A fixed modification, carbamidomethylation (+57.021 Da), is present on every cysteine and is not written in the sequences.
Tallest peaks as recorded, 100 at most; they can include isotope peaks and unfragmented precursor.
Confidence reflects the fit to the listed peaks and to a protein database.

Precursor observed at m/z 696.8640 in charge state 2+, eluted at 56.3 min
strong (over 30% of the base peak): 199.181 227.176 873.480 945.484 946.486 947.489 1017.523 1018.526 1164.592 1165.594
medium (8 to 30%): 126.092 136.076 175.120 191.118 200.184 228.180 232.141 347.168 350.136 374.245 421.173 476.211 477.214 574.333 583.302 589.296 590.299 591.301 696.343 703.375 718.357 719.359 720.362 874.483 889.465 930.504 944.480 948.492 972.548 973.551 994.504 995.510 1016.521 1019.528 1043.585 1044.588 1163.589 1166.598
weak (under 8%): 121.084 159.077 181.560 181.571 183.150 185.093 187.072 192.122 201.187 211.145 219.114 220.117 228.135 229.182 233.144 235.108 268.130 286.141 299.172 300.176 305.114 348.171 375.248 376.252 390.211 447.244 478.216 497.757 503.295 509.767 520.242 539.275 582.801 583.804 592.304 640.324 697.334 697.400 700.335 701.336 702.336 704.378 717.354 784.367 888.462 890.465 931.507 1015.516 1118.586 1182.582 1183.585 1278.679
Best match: DAYAVK(+42.01)EALTNR (confidence 0.99)
Mods: acetylation on K6
Chemical formula: C60H97N17O21
Calculated mass: 1391.7045 Da
Share of listed intensity explained: 20%
Cleavages seen: 9 of 11
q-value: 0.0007
Organism: Saccharomyces cerevisiae
Interpreted peaks:
126.092,immonium K(ac)-NH3
136.076,immonium Y
159.077,a2
175.120,y1
187.072,b2
350.136,b3
390.211,y3
421.173,b4
503.295,y4
520.242,b5
574.333,y5
703.375,y6
704.378,y6 13C
873.480,y7
874.483,y7 13C
972.548,y8
973.551,y8 13C
1043.585,y9
1044.588,y9 13C

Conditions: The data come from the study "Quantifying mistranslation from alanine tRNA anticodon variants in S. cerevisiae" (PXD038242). Sampled organism(s): Saccharomyces cerevisiae. Sample details: material: cells; medium: medium lacking leucine and uracil. Proteins were subjected to digestion with trypsin. The fragmentation method was HCD, and the measurements were made on Orbitrap Eclipse.